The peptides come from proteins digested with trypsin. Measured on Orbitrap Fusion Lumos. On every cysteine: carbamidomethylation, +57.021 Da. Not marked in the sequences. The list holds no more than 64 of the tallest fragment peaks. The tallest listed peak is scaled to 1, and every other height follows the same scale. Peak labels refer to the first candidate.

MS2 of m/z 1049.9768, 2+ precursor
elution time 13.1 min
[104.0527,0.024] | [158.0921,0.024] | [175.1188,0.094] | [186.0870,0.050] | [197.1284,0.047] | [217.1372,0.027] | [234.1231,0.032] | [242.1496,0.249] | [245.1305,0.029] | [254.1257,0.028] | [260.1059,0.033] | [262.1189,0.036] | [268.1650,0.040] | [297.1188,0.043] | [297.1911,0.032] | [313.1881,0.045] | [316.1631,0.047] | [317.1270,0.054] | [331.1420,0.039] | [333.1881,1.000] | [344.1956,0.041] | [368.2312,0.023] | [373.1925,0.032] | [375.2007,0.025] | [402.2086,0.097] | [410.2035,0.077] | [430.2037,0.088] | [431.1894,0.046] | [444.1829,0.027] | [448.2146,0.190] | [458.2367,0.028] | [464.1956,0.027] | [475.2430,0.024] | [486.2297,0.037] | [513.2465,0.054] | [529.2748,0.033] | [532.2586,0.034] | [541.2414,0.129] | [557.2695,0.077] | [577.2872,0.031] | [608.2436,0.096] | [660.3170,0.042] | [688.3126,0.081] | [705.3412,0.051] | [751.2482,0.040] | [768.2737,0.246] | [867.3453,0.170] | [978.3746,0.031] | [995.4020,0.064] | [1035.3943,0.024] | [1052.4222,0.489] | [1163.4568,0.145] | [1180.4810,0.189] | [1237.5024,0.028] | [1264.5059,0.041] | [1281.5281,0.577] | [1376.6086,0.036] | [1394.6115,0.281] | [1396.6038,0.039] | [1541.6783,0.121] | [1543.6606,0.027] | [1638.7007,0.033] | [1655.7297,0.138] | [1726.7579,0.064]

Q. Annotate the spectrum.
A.
175.1188: y1
333.1881: y3
995.4020: y8
1052.4222: y9
1180.4810: y10
1281.5281: y11
1394.6115: y12
1541.6783: y13
1655.7297: y14
1726.7579: y15
242.1496: b3
373.1925: b4
705.3412: b7
158.0921: y1-NH3
316.1631: y3-NH3
430.2037: y4-NH3
978.3746: y8-NH3
1035.3943: y9-NH3
1163.4568: y10-NH3
1264.5059: y11-NH3
1376.6086: y12-H2O
1638.7007: y14-NH3
541.2414: b6-NH3
688.3126: b7-NH3
186.0870: int AN
217.1372: int LM-CO
234.1231: int NF-CO
245.1305: int LM
260.1059: int VC
262.1189: int NF
317.1270: int MAN
375.2007: int NFL
464.1956: int MANF
104.0527: Imm-M

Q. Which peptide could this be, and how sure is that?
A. GALMANFLTQGEVCCNGTR (very strong, 99%)

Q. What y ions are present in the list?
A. y1, y3, y8, y9, y10, y11, y12, y13, y14 and y15.